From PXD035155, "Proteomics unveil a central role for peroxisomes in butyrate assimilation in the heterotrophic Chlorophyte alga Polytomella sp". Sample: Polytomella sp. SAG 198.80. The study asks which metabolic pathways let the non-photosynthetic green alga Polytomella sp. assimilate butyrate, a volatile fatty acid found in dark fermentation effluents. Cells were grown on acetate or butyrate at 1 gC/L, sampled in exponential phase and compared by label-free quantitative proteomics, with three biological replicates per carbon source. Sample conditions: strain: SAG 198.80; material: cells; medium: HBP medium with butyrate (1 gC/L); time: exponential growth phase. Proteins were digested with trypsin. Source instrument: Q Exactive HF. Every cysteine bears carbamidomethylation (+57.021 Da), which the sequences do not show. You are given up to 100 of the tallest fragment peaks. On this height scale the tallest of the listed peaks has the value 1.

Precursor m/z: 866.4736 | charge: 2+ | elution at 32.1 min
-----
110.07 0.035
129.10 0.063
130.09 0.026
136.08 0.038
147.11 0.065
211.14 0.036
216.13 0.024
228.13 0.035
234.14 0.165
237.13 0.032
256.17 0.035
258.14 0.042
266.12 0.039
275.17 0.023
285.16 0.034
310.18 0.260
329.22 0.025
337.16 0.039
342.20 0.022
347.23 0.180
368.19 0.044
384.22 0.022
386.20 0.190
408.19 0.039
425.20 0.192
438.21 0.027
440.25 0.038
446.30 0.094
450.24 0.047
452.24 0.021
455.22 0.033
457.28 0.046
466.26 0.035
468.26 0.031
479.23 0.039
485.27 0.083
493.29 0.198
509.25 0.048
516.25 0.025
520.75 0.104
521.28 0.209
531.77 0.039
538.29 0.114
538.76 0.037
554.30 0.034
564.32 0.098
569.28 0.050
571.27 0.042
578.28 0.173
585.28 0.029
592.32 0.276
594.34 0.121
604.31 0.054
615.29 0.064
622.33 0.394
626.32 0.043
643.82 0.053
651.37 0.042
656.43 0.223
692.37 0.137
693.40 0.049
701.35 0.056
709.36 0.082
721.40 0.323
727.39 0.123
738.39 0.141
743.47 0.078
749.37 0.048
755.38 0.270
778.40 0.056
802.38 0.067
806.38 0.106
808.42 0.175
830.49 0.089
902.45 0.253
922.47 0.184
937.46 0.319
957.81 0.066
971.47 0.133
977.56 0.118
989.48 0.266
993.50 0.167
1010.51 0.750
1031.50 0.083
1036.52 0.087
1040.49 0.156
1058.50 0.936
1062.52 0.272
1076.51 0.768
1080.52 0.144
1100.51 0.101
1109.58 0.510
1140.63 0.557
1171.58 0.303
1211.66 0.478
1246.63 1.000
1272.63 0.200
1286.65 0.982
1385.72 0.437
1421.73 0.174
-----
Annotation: 110.07 (imm(H)), 129.10 (y1-18), 130.09 (y1-17), 136.08 (imm(Y)), 147.11 (y1), 211.14 (int PL), 216.13 (y2-18), 234.14 (y2), 256.17 (b3), 266.12 (int AGH), 337.16 (int AAGH), 347.23 (y3), 384.22 (b5), 446.30 (y4), 493.29 (a6), 521.28 (b6), 538.76 (b11^2), 578.28 (b12-18^2), 592.32 (b7), 656.43 (y6), 727.39 (a8), 743.47 (y7), 755.38 (b8), 830.49 (y8), 902.45 (b9), 971.47 (b10-18), 977.56 (y9), 989.48 (b10), 1058.50 (b11-18), 1076.51 (b11), 1140.63 (y10), 1211.66 (y11), 1286.65 (b13), 1385.72 (b14)
Ranked matches:
#1 LAAAGHAYFSSPLVLSK [0.99]
PTMs: none; Chemical formula: C81H126N20O22; Monoisotopic mass: 1730.9356 Da; Intensity explained: 47%; From protein: Malate dehydrogenase (PPAR00522_LOCUS4260, A0A6U0UL10); Residues: 290-306